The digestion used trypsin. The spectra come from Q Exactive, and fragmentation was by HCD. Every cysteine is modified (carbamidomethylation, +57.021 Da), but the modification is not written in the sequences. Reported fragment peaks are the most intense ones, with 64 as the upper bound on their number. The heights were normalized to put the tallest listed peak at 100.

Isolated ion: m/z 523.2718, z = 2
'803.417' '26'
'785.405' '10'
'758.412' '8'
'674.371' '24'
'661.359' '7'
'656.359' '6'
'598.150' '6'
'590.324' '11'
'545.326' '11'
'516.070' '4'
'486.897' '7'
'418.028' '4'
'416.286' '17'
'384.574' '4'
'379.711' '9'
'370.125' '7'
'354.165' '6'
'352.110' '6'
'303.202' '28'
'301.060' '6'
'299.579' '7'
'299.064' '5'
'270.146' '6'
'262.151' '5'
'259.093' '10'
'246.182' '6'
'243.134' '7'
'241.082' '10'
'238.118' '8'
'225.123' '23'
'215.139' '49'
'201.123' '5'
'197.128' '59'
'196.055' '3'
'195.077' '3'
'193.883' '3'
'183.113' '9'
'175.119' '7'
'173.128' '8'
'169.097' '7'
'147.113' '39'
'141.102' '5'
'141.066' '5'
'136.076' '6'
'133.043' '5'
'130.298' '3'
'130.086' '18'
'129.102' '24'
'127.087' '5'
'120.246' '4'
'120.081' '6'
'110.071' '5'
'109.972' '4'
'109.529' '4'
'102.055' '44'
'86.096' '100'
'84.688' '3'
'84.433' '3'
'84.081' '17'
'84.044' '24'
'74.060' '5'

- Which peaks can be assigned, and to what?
  147.113 y_1, 246.182 y_2, 303.202 y_3, 416.286 y_4, 545.326 y_5, 674.371 y_6, 803.417 y_7, 243.134 b_2, 129.102 y_1-H2O, 130.086 y_1-NH3, 656.359 y_6-H2O, 785.405 y_7-H2O, 225.123 b_2-H2O, 354.165 b_3-H2O, 102.055 a_1, 215.139 a_2, 241.082 EE-H2O internal, 259.093 EE internal, 84.044 imm. E-H2O, 84.081 imm. K-NH3, 86.096 imm. L/I

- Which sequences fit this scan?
  ELEEELGVK 99%

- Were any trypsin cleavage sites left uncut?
  No missed cleavages.

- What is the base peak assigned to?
  m/z 86.096 = imm. L/I; the immonium ion of leucine or isoleucine.